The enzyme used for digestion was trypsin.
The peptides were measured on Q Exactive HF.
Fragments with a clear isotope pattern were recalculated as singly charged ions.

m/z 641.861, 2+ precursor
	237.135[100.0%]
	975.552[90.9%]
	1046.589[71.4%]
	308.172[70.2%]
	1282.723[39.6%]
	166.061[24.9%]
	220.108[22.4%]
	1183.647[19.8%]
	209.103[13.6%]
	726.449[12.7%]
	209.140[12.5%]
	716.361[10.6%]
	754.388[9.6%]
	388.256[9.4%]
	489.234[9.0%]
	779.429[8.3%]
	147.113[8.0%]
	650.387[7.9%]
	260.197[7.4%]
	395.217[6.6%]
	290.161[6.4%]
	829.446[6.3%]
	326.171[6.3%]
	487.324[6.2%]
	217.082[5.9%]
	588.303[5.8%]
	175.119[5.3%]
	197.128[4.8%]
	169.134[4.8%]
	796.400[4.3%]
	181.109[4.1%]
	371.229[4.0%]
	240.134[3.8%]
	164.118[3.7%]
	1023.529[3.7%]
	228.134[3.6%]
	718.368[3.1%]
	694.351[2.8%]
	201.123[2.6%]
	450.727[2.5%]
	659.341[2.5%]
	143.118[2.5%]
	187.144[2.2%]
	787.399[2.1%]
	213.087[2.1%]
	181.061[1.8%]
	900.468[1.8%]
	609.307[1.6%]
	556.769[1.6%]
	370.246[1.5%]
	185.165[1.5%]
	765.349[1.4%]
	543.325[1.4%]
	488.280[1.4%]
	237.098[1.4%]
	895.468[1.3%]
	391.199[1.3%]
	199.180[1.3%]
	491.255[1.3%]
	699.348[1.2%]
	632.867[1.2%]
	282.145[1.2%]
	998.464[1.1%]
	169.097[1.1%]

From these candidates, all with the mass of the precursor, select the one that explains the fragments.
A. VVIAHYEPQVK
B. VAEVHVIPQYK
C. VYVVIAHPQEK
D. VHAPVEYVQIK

D, that is, VHAPVEYVQIK. b and y ions with a match: 4 for A, 2 for B, 2 for C and 15 for D.

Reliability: secure
Fragment matches:
  147.11 y1
  169.10 internal AP
  169.13 internal PV-CO
  181.11 internal HA-CO
  197.13 internal PV
  209.10 internal HA
  209.14 a2
  228.13 internal VQ
  237.14 b2
  260.20 y2
  290.16 b3-H2O
  308.17 b3
  326.17 internal PVE
  370.25 y3-H2O
  371.23 y3-NH3
  388.26 y3
  391.20 internal YVQ
  487.32 y4
  488.28 y8 2+
  489.23 internal PVEY
  588.30 internal PVEYV
  650.39 y5
  716.36 internal PVEYVQ
  779.43 y6
  796.40 b7
  895.47 b8
  975.55 y8
  1023.53 b9
  1046.59 y9
  1183.65 y10
  1282.72 prec